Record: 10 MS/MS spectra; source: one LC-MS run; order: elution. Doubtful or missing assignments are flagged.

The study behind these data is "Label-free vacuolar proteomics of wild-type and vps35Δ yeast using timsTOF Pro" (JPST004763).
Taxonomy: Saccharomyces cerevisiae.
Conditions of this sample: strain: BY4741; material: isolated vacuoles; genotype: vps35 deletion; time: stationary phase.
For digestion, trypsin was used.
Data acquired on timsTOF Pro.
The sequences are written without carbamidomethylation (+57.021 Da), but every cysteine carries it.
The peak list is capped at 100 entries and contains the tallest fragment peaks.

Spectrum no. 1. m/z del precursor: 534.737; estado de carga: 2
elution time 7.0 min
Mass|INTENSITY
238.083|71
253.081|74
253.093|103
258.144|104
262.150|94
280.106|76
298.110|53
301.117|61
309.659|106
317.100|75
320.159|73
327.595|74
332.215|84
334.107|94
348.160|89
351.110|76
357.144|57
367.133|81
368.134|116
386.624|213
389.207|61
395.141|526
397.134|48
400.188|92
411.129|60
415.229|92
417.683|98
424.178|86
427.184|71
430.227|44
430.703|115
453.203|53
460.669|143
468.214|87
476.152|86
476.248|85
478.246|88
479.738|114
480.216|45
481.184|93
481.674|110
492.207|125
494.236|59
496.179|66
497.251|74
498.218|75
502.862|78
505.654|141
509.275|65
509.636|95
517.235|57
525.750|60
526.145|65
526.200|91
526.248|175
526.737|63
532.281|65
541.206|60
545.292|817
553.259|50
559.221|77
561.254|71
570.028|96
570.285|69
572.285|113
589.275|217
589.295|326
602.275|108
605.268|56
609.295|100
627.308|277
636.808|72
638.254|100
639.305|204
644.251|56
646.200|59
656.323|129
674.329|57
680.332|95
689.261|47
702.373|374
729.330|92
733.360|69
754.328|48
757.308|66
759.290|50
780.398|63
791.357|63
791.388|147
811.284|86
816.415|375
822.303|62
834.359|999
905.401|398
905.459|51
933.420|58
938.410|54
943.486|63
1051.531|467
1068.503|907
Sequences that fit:
- YACEPTAEK | 0.98
Chemical formula: C45H69N11O17S
Calculated mass: 1067.4594 Da
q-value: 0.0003
Annotated peaks: 545.292 [y5+], 674.329 [y6+ +E], 834.359 [y7+ +C], 417.683 [y7++], 905.401 [y8+ +A], 453.203 [y8++], 395.141 [b3+ +YAC], 258.144 [y2-H2O+], 430.227 [y4-H2O+], 656.323 [y6-H2O+]

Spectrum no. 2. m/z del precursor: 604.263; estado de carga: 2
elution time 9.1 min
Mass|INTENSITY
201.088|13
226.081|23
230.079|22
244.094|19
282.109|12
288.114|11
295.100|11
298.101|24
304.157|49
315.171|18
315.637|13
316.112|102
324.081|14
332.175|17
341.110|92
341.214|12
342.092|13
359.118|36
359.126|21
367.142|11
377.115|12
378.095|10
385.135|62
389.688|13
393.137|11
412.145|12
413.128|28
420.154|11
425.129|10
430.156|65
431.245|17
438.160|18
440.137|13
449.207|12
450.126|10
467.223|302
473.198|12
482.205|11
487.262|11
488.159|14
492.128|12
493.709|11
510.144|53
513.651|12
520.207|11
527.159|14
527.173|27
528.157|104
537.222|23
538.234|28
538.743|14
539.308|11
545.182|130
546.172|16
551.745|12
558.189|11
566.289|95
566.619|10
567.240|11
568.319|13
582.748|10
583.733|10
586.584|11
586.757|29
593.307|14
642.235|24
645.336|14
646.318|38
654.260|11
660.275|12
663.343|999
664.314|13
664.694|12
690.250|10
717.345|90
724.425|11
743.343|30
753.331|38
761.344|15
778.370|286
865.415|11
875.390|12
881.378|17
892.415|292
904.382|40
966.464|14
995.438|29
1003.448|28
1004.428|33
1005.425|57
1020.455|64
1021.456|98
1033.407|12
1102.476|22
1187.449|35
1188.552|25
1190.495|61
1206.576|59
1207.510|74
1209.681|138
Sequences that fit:
- DAENDPVYER | 0.99
Chemical formula: C50H74N14O21
Calculated mass: 1206.5153 Da
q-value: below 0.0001
Annotated peaks: 304.157 [y2+ +ER], 467.223 [y3+ +Y], 566.289 [y4+ +V], 663.343 [y5+ +P], 332.175 [y5++], 778.370 [y6+ +D], 389.688 [y6++], 892.415 [y7+ +N], 1021.456 [y8+ +E], 316.112 [b3+ +DAE], 430.156 [b4+ +N], 545.182 [b5+ +D], 642.235 [b6+ +P], 1033.407 [b9+ +VYE], 645.336 [y5-H2O+], 646.318 [y5-NH3+], 761.344 [y6-NH3+], 875.390 [y7-NH3+], 1003.448 [y8-H2O+], 1004.428 [y8-NH3+], 538.234 [y9-NH3++], 298.101 [b3-H2O+], 412.145 [b4-H2O+], 413.128 [b4-NH3+], 527.173 [b5-H2O+], 528.157 [b5-NH3+], 1207.510 [parent+], 201.088 [int AE], 226.081 [int EN-H2O], 244.094 [int EN], 341.110 [int END-H2O], 359.118 [int END]

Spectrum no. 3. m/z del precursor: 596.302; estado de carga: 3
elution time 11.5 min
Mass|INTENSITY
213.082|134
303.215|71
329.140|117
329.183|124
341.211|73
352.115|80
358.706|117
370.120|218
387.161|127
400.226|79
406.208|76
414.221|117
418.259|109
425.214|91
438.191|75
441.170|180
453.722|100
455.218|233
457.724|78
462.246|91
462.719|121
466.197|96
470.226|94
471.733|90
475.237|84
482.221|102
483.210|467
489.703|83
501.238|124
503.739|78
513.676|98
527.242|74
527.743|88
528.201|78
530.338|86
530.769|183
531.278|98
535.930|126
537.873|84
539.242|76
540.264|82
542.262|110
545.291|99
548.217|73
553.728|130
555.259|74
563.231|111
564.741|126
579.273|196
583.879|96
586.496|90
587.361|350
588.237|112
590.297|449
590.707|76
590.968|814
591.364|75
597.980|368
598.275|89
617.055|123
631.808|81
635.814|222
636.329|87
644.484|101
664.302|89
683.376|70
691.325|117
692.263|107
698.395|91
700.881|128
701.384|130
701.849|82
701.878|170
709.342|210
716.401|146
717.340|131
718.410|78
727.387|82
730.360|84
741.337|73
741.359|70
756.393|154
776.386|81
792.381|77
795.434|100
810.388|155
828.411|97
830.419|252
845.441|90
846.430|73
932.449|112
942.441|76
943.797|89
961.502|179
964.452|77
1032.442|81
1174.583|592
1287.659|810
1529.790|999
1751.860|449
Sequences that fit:
- QEELLNTNEEGINRK | 0.99
Chemical formula: C73H123N23O29
Calculated mass: 1785.8857 Da
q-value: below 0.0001
Annotated peaks: 303.215 [y2+ +RK], 530.338 [y4+ +IN], 587.361 [y5+ +G], 716.401 [y6+ +E], 358.706 [y6++], 845.441 [y7+ +E], 530.769 [y9++ +TN], 1174.583 [y10+ +N], 1287.659 [y11+ +L], 700.881 [y12++ +L], 1529.790 [y13+ +E], 828.411 [b7+], 942.441 [b8+ +N], 400.226 [y3-NH3+], 698.395 [y6-H2O+], 414.221 [y7-H2O++], 471.733 [y8-NH3++], 579.273 [y10-NH3++], 635.814 [y11-NH3++], 756.393 [y13-H2O++], 370.120 [b3-NH3+], 482.221 [b4-H2O+], 483.210 [b4-NH3+], 709.342 [b6-H2O+], 810.388 [b7-H2O+], 590.297 [parent-H2O+++], 329.183 [int LNT], 701.384 [y12++ isotope]

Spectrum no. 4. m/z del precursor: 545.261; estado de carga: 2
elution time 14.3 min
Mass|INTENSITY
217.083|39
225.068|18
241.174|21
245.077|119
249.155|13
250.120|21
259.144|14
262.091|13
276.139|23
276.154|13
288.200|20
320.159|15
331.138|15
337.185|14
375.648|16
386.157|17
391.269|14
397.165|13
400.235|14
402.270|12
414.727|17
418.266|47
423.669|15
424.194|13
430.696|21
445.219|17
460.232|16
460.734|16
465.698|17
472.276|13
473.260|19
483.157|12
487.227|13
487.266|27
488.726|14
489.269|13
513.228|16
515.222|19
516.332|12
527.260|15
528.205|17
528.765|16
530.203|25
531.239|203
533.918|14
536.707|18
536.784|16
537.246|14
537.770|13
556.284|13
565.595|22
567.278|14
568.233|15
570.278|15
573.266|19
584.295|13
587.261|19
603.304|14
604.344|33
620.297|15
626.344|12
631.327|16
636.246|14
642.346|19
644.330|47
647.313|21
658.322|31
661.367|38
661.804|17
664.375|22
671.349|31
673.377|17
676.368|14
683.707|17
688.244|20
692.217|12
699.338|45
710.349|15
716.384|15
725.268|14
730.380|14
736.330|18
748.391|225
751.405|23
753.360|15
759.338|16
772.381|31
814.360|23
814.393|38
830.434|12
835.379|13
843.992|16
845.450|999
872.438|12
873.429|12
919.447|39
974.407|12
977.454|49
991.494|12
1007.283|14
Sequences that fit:
- DEPSGWSLAK | 0.99
Chemical formula: C48H72N12O17
Calculated mass: 1088.5138 Da
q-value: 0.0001
Annotated peaks: 418.266 [y4+], 604.344 [y5+ +W], 661.367 [y6+ +G], 748.391 [y7+ +S], 845.450 [y8+ +P], 245.077 [b2+ +DE], 217.083 [a2+], 331.138 [int SGW], 515.222 [int PSGWS]

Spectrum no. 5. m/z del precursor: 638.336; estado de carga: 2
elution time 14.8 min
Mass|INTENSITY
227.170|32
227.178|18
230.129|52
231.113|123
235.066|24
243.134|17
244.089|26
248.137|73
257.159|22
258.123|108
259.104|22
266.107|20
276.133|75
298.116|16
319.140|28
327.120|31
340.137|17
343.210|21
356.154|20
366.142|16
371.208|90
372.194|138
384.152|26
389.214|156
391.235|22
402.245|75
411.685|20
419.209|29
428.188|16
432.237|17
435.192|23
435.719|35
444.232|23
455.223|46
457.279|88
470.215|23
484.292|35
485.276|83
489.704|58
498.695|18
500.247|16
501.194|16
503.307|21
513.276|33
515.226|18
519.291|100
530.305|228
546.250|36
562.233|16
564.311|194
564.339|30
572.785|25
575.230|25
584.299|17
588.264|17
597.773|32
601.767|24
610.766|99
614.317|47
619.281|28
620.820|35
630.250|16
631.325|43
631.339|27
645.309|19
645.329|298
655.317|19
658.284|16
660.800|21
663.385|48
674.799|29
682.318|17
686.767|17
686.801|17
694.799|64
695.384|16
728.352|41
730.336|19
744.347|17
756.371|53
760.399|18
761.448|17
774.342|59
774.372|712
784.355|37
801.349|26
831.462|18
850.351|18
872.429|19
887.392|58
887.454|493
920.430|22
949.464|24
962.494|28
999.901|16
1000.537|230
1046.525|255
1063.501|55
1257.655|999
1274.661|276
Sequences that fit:
- QFIIEDQQVR | 0.99
Chemical formula: C56H90N16O18
Calculated mass: 1274.6619 Da
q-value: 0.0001
Annotated peaks: 402.245 [y3+ +QVR], 530.305 [y4+ +Q], 645.329 [y5+ +D], 774.372 [y6+ +E], 887.454 [y7+ +I], 444.232 [y7++], 1000.537 [y8+ +I], 276.133 [b2+ +QF], 389.214 [b3+ +I], 631.339 [b5+ +IE], 257.159 [y2-NH3+], 513.276 [y4-NH3+], 435.719 [y7-NH3++], 258.123 [b2-H2O+], 259.104 [b2-NH3+], 371.208 [b3-H2O+], 372.194 [b3-NH3+], 484.292 [b4-H2O+], 485.276 [b4-NH3+], 614.317 [b5-NH3+], 728.352 [b6-H2O+], 248.137 [a2+], 243.134 [int IE], 501.194 [int EDQQ]

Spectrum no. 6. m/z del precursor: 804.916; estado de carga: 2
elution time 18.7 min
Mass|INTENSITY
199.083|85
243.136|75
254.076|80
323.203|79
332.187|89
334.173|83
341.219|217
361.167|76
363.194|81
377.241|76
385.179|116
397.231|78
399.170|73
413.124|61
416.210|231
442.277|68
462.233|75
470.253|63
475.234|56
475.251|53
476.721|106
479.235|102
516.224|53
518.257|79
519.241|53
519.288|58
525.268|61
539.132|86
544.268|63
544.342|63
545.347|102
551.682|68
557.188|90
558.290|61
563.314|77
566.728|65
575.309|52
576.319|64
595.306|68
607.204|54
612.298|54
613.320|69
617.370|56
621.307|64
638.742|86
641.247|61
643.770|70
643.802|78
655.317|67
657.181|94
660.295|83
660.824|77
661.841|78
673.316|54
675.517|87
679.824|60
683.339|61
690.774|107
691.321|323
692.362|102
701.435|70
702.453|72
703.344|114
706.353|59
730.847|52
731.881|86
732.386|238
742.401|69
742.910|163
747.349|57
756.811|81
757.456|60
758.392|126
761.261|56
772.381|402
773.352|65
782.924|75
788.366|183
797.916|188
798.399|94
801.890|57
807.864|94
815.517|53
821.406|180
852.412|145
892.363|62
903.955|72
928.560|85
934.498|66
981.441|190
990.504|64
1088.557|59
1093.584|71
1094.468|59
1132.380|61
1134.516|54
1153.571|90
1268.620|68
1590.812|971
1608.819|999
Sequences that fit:
- QVIFSYVVEQPDGK | 0.90
Chemical formula: C74H113N17O23
Calculated mass: 1607.8195 Da
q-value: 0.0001
Annotated peaks: 416.210 [y4+], 544.268 [y5+ +Q], 673.316 [y6+ +E], 772.381 [y7+ +V], 1268.620 [y11+], 341.219 [b3+ +QVI], 575.309 [b5+ +FS], 655.317 [y6-H2O+], 731.881 [y13-H2O++], 732.386 [y13-NH3++], 323.203 [b3-H2O+], 558.290 [b5-NH3+], 1608.819 [parent+]

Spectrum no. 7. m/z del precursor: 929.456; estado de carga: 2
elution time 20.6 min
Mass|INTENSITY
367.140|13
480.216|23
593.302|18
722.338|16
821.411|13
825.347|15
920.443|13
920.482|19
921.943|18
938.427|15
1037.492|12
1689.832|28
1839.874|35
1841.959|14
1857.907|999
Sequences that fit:
- HNDIIEVVLNNYDSGR | 0.90
Chemical formula: C79H124N24O28
Calculated mass: 1856.9017 Da
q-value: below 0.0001
Annotated peaks: 825.347 [y7+], 938.427 [y8+ +L], 1037.492 [y9+ +V], 367.140 [b3+ +HND], 480.216 [b4+ +I], 593.302 [b5+ +I], 722.338 [b6+ +E], 821.411 [b7+ +V], 920.482 [b8+ +V], 920.443 [parent-H2O++], 1857.907 [parent+]

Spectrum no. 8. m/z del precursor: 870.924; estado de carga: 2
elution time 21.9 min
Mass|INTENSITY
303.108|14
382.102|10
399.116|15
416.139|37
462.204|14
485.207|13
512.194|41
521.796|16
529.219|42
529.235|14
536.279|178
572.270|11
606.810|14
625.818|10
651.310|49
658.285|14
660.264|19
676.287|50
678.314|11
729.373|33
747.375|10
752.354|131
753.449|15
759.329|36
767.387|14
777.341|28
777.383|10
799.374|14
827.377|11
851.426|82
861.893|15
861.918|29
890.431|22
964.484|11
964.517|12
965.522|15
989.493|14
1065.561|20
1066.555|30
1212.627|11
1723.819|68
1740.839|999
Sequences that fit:
- SEMKLSANKTDYEPK | 0.90
Chemical formula: C74H121N19O27S
Calculated mass: 1739.8400 Da
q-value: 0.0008
Annotated peaks: 536.279 [y4+], 651.310 [y5+ +D], 752.354 [y6+ +T], 747.375 [b7+], 989.493 [b9+ +NK], 572.270 [b5-NH3+], 729.373 [b7-H2O+], 861.918 [parent-H2O++]

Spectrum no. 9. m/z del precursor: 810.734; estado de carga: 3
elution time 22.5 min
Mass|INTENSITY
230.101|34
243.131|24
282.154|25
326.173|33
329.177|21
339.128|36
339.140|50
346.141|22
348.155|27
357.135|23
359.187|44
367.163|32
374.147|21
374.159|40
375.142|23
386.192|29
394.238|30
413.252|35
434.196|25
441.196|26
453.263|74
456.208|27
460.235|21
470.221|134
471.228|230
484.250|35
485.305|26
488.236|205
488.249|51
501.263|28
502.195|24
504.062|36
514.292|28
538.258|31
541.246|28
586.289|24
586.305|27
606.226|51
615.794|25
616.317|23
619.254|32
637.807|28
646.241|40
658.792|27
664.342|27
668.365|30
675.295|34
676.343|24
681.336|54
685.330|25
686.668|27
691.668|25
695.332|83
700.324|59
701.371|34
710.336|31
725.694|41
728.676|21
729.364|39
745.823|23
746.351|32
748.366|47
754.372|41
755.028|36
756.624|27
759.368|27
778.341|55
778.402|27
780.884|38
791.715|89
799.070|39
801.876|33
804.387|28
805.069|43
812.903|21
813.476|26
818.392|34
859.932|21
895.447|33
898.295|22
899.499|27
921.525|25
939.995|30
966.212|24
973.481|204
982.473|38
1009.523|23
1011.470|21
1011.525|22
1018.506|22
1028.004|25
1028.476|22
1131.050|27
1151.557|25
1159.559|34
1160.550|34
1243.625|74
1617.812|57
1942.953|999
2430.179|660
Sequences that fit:
- IGSTEPGAM(+15.99)LVDSFSLLEDHAPK | 0.60
Annotated peaks: 1009.523 [y9+], 1243.625 [y11+ +SF], 729.364 [y13++ +VD], 1942.953 [y18+], 359.187 [b4+], 488.236 [b5+ +E], 973.481 [b10+], 1028.004 [y19-NH3++], 470.221 [b5-H2O+], 695.332 [b8-H2O+], 460.235 [a5+], 805.069 [parent-NH3+++], 2430.179 [parent+]

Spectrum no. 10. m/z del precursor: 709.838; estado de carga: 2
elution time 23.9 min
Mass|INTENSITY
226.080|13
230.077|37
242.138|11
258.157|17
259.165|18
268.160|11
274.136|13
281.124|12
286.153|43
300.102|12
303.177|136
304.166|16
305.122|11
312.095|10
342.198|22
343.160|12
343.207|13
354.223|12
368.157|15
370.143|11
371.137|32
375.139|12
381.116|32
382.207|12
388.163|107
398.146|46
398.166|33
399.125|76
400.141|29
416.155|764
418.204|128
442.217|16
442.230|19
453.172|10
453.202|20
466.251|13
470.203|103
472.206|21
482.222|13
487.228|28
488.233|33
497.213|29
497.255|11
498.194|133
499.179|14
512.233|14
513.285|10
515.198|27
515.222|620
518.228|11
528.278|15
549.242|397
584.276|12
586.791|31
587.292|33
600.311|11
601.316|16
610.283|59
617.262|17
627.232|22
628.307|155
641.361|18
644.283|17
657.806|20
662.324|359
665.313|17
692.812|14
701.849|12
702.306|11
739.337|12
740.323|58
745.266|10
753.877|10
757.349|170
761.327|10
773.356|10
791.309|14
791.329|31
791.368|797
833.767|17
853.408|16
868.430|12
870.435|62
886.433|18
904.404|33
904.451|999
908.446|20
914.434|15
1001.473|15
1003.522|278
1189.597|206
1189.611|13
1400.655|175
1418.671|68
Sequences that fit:
- DNWVIEIMDQR | 0.99
Chemical formula: C61H95N17O20S
Calculated mass: 1417.6660 Da
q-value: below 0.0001
Annotated peaks: 303.177 [y2+ +QR], 418.204 [y3+ +D], 549.242 [y4+ +M], 662.324 [y5+ +I], 791.368 [y6+ +E], 904.451 [y7+ +I], 1003.522 [y8+ +V], 1189.597 [y9+ +W], 230.077 [b2+ +DN], 416.155 [b3+ +W], 515.222 [b4+ +V], 628.307 [b5+ +I], 757.349 [b6+ +E], 870.435 [b7+ +I], 1001.473 [b8+ +M], 286.153 [y2-NH3+], 773.356 [y6-H2O+], 586.791 [y9-NH3++], 398.146 [b3-H2O+], 399.125 [b3-NH3+], 497.213 [b4-H2O+], 498.194 [b4-NH3+], 739.337 [b6-H2O+], 740.323 [b6-NH3+], 853.408 [b7-NH3+], 388.163 [a3+], 487.228 [a4+], 600.311 [a5+], 1418.671 [parent+], 528.278 [int WVIE], 587.292 [y9-NH3++ isotope]